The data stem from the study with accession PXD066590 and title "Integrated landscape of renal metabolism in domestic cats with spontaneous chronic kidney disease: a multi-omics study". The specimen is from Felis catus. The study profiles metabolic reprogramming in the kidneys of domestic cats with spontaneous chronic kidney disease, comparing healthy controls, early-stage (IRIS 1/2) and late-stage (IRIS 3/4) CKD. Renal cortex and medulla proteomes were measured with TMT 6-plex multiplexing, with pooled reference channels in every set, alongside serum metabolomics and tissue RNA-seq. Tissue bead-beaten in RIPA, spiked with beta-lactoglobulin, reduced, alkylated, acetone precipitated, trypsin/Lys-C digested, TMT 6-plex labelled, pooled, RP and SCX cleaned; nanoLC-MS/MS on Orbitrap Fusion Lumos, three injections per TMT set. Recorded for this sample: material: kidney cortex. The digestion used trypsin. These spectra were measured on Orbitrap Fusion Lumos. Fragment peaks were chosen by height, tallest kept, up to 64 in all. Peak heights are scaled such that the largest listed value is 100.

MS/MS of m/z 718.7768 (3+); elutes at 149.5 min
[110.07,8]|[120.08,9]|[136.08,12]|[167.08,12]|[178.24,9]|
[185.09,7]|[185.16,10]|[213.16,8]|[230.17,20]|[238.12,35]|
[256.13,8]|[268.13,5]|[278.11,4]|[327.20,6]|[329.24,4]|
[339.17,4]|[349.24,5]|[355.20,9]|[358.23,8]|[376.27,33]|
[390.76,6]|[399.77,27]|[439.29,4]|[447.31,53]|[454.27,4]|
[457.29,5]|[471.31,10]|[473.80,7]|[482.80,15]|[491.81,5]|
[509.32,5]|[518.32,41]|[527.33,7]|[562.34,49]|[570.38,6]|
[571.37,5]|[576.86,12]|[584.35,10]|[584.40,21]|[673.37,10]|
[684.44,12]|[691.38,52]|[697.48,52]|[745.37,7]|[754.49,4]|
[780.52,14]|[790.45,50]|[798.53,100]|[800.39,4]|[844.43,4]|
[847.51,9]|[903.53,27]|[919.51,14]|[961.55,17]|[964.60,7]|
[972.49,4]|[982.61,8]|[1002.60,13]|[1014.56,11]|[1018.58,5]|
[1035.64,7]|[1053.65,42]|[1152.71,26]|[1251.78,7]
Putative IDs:
1) (+229.16)-QLLLTPSAVVIVEDAK(+229.16) [99%]
Formula: C93[13C]8H174N20[15N]2O28
Precursor mass error: +0.4 ppm
Share of listed intensity explained: 69%
Taxon: Felis catus
Peak assignments:
[110.07,8] ?|[120.08,9] ?|[136.08,12] ?|[167.08,12] internal PS-18|[178.24,9] ?|
[185.09,7] internal PS|[185.16,10] internal VI-28|[213.16,8] internal VI|[230.17,20] intact tag|[238.12,35] internal PSA-18|
[256.13,8] internal PSA|[268.13,5] ?|[278.11,4] ?|[327.20,6] ?|[329.24,4] ?|
[339.17,4] ?|[349.24,5] ?|[355.20,9] internal PSAV|[358.23,8] b1|[376.27,33] y1|
[390.76,6] ?|[399.77,27] ?|[439.29,4] ?|[447.31,53] y2|[454.27,4] internal PSAVV|
[457.29,5] ?|[471.31,10] b2|[473.80,7] ?|[482.80,15] ?|[491.81,5] ?|
[509.32,5] ?|[518.32,41] ?|[527.33,7] ?|[562.34,49] y3|[570.38,6] ?|
[571.37,5] ?|[576.86,12] ?|[584.35,10] ?|[584.40,21] b3|[673.37,10] y4-18|
[684.44,12] ?|[691.38,52] y4|[697.48,52] b4|[745.37,7] ?|[754.49,4] ?|
[780.52,14] b5-18|[790.45,50] y5|[798.53,100] b5|[800.39,4] ?|[844.43,4] ?|
[847.51,9] ?|[903.53,27] y6|[919.51,14] ?|[961.55,17] ?|[964.60,7] b7-18|
[972.49,4] ?|[982.61,8] b7|[1002.60,13] y7|[1014.56,11] ?|[1018.58,5] ?|
[1035.64,7] b8-18|[1053.65,42] b8|[1152.71,26] b9|[1251.78,7] b10